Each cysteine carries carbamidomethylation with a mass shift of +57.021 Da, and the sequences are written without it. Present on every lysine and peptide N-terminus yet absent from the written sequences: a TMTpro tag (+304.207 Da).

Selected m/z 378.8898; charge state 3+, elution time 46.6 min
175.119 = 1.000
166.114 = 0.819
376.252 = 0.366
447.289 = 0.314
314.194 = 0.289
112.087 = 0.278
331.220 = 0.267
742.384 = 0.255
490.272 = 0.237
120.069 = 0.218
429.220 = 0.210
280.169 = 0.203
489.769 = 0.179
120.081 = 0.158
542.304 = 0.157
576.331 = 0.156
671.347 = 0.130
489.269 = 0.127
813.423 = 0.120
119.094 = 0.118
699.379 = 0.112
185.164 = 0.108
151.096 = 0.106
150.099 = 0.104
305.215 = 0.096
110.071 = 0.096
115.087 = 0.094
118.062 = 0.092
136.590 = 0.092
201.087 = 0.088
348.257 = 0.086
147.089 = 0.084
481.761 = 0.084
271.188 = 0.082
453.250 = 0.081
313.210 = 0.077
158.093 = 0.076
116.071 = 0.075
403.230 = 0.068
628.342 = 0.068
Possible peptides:
- AAELDRR (0.99)
Mods: only the fixed ones | Elemental formula: C41[13C]7H84N14[15N]2O15 | Monoisotopic mass: 1133.6478 Da | Mass error: -0.2 ppm | Bonds covered: 5 of 6 | Taxon: Homo sapiens | Order not fixed by the main ion series: L4-D5
Explained peaks: 175.119 y1; 331.220 y2; 166.114 y2²⁺; 280.169 y4²⁺; 376.252 b1; 447.289 b2; 576.331 b3; 158.093 y1-NH3; 313.210 y2-H2O; 314.194 y2-NH3; 429.220 y3-NH3; 542.304 y4-NH3; 671.347 y5-NH3; 742.384 y6-NH3; 348.257 a1; 201.087 internal AE; 112.087 immonium R-NH3; 305.215 cleaved tag

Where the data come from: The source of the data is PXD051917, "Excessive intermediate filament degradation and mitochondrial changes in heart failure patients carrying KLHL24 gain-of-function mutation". This one is from Homo sapiens. Protease for the digest: trypsin. The peptide ions were fragmented by HCD; the mass spectrometer was Orbitrap Exploris 480.